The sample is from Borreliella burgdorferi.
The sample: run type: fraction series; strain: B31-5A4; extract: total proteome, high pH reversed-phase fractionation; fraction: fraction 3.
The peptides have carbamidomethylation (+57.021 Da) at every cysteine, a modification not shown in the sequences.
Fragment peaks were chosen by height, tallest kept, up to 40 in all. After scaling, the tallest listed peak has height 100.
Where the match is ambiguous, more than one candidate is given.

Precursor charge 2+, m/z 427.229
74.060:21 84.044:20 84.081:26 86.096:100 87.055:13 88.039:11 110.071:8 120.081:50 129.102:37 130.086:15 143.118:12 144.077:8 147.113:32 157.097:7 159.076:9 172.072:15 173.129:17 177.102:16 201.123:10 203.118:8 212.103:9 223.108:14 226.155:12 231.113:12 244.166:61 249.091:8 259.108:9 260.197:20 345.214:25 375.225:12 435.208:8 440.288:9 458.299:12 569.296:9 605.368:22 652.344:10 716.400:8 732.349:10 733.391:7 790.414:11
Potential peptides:
1. M[Oxidation]TFLTPK: 99%
Chemical formula: C39H64N8O11S
Calculated mass: 852.4415 Da
Matched intensity: 59%
Backbone bonds with an ion: 5 of 6
Precursor neutral mass: 852.443 Da
Annotated peaks:
T immonium: 74.06
K-NH3 immonium: 84.08
L/I immonium: 86.10
F immonium: 120.08
y1-H2O: 129.10
y1-NH3: 130.09
y1: 147.11
y2-H2O: 226.16
y2: 244.17
b2: 249.09
y3: 345.21
y4-H2O: 440.29
y4: 458.30
y5: 605.37